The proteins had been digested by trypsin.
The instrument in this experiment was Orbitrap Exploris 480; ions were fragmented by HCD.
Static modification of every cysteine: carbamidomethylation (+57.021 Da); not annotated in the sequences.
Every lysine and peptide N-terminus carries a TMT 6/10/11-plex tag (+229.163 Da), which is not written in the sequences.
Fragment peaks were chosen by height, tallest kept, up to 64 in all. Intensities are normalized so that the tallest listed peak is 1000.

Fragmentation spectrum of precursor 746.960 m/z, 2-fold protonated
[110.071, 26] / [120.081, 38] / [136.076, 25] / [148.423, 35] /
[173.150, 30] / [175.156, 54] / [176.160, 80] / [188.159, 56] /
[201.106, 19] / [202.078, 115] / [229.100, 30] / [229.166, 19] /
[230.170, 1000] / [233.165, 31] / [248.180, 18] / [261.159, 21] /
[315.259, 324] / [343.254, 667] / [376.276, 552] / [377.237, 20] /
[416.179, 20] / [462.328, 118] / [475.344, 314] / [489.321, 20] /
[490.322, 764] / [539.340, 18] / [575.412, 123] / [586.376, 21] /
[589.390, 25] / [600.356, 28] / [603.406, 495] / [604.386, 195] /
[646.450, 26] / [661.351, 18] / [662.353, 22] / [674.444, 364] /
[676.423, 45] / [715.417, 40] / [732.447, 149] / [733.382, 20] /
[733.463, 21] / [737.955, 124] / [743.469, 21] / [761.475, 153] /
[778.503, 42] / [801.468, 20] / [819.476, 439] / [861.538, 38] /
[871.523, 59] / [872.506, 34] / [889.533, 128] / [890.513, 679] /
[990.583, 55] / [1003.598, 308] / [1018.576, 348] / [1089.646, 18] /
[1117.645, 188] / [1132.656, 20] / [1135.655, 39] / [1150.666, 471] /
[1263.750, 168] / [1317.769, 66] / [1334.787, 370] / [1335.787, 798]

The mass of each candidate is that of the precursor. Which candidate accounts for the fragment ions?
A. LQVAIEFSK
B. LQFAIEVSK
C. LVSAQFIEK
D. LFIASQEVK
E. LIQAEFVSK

D; LFIASQEVK. The number of matched b and y ions is 4 for A, 4 for B, 4 for C, 16 for D and 4 for E.

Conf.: 0.99
Ions assigned: 376.276: y1, 475.344: y2, 604.386: y3, 732.447: y4, 819.476: y5, 890.513: y6, 1003.598: y7, 1150.666: y8, 343.254: b1, 490.322: b2, 603.406: b3, 674.444: b4, 761.475: b5, 889.533: b6, 1018.576: b7, 1117.645: b8, 586.376: y3-H2O, 715.417: y4-NH3, 801.468: y5-H2O, 1132.656: y8-H2O, 743.469: b5-H2O, 871.523: b6-H2O, 872.506: b6-NH3, 315.259: a1, 462.328: a2, 575.412: a3, 646.450: a4, 861.538: a6, 990.583: a7, 1089.646: a8, 737.955: p-H2O^2, 233.165: int(FI-CO), 261.159: int(FI), 416.179: int(ASQE), 120.081: immonium F, 230.170: whole tag